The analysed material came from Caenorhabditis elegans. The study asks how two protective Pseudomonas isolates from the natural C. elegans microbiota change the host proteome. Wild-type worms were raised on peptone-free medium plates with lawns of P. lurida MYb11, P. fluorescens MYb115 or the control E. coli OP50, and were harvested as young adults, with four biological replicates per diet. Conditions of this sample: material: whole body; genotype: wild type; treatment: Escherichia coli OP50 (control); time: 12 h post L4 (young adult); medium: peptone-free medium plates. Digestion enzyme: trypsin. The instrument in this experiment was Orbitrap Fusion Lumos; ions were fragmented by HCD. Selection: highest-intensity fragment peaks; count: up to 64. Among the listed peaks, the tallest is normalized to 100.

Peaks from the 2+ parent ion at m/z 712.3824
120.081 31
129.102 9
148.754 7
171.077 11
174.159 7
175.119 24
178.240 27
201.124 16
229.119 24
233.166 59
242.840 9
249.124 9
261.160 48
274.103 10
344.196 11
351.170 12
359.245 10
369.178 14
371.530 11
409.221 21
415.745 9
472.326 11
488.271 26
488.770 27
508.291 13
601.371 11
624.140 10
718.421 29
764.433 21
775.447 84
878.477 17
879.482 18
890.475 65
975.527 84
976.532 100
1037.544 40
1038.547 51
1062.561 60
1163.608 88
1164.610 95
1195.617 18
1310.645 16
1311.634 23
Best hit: LFTSPNYELLAR (prob. 0.99)
Molecular formula: C66H102N16O19 | Mass error: -0.3 ppm | Intensity explained: 58% | Protein match: EGF-like domain-containing protein (kola-5, Q9XUF9) | Protein's organism: Caenorhabditis elegans
Fragment ions: 120.081 (immonium F) | 175.119 (y1) | 233.166 (a2) | 261.160 (b2) | 344.196 (b3-H2O) | 359.245 (y3) | 472.326 (y4) | 488.271 (y8²⁺) | 488.770 (y8²⁺+i) | 601.371 (y5) | 764.433 (y6) | 878.477 (y7) | 879.482 (y7+i) | 975.527 (y8) | 976.532 (y8+i) | 1062.561 (y9) | 1163.608 (y10) | 1164.610 (y10+i)